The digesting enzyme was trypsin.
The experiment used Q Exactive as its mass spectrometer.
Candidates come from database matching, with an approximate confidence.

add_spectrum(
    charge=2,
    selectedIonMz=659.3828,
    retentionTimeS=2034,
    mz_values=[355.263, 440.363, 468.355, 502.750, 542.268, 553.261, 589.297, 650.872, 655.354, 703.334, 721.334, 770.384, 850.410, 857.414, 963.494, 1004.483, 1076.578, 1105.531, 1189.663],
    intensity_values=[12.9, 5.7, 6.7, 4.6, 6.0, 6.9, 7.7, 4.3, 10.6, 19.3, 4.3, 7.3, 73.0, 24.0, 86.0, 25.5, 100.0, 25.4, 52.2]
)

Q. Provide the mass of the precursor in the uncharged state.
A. 1316.751 Da, where the mass equals 2 times (m/z − 1.00728).

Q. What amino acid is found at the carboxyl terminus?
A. Residue: arginine (R).

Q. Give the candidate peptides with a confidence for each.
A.
#1 KLIIFNGELDR: 0.99

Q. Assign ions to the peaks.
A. a4 = 440.363, b4 = 468.355, y5 = 589.297, prec-NH3^2+ = 650.872, y6 = 703.334, y7 = 850.410, y8 = 963.494, y9 = 1076.578, y10 = 1189.663

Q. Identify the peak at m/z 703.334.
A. The peak at m/z 703.334 is assigned to y6, which represents the last 6 residues (NGELDR), charge 1+.

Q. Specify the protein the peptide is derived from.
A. (thale cress) hypothetical protein (At5g48790, A0A178UIU7), residues 223 to 233 (not unique: other genes encoding it, 1).

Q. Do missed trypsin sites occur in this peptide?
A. Missed cleavage count: 1; located after K1.

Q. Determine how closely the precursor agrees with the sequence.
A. Theoretical m/z = 659.3799, thus error = +4.4 ppm.